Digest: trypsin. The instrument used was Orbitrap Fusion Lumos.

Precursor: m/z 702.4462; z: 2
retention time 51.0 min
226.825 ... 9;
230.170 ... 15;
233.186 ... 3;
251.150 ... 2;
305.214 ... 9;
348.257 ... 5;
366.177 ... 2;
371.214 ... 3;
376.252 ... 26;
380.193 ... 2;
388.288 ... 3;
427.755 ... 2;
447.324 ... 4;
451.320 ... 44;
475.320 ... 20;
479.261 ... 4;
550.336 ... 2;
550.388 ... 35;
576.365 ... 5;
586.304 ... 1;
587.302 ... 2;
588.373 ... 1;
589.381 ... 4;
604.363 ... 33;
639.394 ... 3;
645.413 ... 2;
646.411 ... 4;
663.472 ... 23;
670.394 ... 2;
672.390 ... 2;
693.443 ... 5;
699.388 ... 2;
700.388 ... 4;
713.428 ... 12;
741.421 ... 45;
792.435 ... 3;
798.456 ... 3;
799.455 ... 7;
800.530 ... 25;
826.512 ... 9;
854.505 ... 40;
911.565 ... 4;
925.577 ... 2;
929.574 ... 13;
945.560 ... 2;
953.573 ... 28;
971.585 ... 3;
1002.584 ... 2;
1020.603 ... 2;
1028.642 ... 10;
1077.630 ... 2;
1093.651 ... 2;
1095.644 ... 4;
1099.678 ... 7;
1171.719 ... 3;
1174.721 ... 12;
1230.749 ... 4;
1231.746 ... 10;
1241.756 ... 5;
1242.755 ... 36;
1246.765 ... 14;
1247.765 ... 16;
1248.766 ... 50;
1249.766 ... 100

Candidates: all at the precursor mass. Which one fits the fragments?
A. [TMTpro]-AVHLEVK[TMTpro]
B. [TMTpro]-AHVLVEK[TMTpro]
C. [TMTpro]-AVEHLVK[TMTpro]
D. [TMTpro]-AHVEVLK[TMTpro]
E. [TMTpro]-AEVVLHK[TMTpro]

C, that is, [TMTpro]-AVEHLVK[TMTpro].

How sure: near certain, 99%
What each peak is: 741.421: b4; 451.320: y1; 854.505: b5; 550.388: y2; 604.363: b3; 953.573: b6; 376.252: b1; 800.530: y4; 663.472: y3; 475.320: b2; 929.574: y5; 713.428: a4; 1028.642: y6; 826.512: a5; 305.214: tag ion; 693.443: prec-H2O++; 348.257: a1; 576.365: a3; 447.324: a2; 911.565: y5-H2O; 479.261: int(VEHL); 371.214: b4++; 380.193: int(EHL); 925.577: a6; 366.177: int(VEH); 251.150: int(HL); 427.755: b5++